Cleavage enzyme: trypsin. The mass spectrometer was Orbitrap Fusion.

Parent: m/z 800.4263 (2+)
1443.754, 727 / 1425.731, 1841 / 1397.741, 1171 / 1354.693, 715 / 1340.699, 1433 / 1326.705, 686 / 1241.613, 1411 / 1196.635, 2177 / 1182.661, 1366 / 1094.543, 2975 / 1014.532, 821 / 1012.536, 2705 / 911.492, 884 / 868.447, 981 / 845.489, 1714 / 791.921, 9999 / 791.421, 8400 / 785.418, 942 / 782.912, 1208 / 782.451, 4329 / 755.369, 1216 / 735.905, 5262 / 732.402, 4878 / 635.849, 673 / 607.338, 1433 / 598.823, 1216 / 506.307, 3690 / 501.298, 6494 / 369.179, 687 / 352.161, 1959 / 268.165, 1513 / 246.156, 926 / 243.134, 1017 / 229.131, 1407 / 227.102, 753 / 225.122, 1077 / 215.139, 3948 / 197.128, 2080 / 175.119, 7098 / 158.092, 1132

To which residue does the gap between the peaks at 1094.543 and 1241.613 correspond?
The distance between the peaks is 147.070, which fits the residue mass of phenylalanine (F), 147.068.

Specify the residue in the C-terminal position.
Arginine, R.

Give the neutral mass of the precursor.
The value is 1598.838 Da, the product of (m/z − 1.00728) and 2.

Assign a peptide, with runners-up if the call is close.
EIGSPDRIPEFIAR
Chance of being right: 0.99

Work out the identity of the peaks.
{"158.092": "y1-NH3", "175.119": "y1", "215.139": "a2", "225.122": "b2-H2O", "227.102": "internal PE", "229.131": "y2-NH3", "243.134": "b2", "246.156": "y2", "369.179": "b4-H2O", "501.298": "y8^2", "506.307": "y4", "598.823": "y10-NH3^2", "607.338": "y10^2", "732.402": "y6", "735.905": "y13^2", "755.369": "b7", "791.421": "prec-H2O^2", "791.921": "prec-NH3^2", "845.489": "y7", "868.447": "b8", "1094.543": "b10", "1196.635": "y10-NH3", "1241.613": "b11", "1326.705": "a12", "1340.699": "y12-NH3", "1354.693": "b12", "1397.741": "a13", "1425.731": "b13"}